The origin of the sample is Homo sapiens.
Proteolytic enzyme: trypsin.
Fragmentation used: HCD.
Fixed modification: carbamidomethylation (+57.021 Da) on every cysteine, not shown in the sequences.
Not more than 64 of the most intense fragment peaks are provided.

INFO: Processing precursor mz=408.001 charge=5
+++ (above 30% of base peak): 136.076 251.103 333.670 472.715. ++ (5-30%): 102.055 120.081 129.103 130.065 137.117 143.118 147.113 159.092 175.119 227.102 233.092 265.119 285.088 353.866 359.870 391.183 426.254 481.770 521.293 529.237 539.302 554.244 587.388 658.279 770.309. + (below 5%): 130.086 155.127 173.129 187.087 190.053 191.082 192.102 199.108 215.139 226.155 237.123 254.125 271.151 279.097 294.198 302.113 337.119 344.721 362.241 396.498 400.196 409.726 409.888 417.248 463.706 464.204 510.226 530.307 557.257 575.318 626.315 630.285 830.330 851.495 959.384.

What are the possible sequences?
NREEEWDPEYTPKSKK, probability 99%

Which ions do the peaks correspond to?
{"imm. Y": 136.076, "y9²⁺": 539.302, "y1-H2O": 129.103, "imm. W": 159.092, "b5": 658.279, "y5": 587.388, "y8-H2O²⁺": 481.770, "imm. E": 102.055, "y9³⁺": 359.870, "y1": 147.113, "b4": 529.237, "y7²⁺": 426.254, "b4²⁺": 265.119, "b7": 959.384, "y1-NH3": 130.086, "y5²⁺": 294.198, "y7": 851.495, "y7-H2O²⁺": 417.248, "y3": 362.241, "b2": 271.151, "b2-NH3": 254.125, "b3": 400.196, "a5": 630.285, "y6²⁺": 344.721}

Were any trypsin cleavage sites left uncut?
3 found, after R2, K13 and K15.

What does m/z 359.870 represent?
The signal at m/z 359.870 corresponds to y9³⁺, namely the last 9 residues (PEYTPKSKK), charge 3+.

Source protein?
Thyroid hormone receptor-associated protein 3 (THRAP3, Q9Y2W1), residues 864 to 879.

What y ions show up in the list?
y1, y3, y5, y6, y7 and y9.